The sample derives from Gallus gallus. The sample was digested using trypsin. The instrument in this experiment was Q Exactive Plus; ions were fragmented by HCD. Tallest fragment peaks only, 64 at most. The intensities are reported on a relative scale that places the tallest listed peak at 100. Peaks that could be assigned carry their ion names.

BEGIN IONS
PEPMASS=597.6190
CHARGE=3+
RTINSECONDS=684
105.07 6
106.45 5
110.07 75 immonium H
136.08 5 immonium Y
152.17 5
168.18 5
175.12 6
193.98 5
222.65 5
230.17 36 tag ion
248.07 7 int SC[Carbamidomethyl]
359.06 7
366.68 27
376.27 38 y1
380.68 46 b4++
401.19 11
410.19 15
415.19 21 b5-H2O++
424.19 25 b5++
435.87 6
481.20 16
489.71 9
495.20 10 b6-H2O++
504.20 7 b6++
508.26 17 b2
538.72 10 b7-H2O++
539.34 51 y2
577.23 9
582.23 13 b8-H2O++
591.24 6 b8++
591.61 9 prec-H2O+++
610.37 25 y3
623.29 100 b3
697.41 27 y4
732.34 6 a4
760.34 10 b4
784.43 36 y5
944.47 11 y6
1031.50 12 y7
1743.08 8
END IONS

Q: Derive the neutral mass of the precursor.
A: Computed: 1789.835 Da. Method: (m/z − 1.00728) × 3.

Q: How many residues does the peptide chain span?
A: Number of residues: 11.

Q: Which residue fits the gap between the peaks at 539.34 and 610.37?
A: With a residue mass of 71.04, alanine (A) matches the gap of 71.03.

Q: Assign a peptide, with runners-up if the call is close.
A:
1. [TMT6plex]-YDDHSC[Carbamidomethyl]SSAYK[TMT6plex] 0.99

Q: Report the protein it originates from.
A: Zinc finger AN1-type containing 2A (ZFAND2A, A0A8V0YZ88), residues 39 to 49.

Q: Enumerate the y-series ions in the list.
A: y1, y2, y3, y4, y5, y6 and y7.

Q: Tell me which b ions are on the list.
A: b2, b3, b4, b5, b6 and b8.

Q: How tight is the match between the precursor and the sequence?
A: Calc. m/z 597.6188, error +0.3 ppm.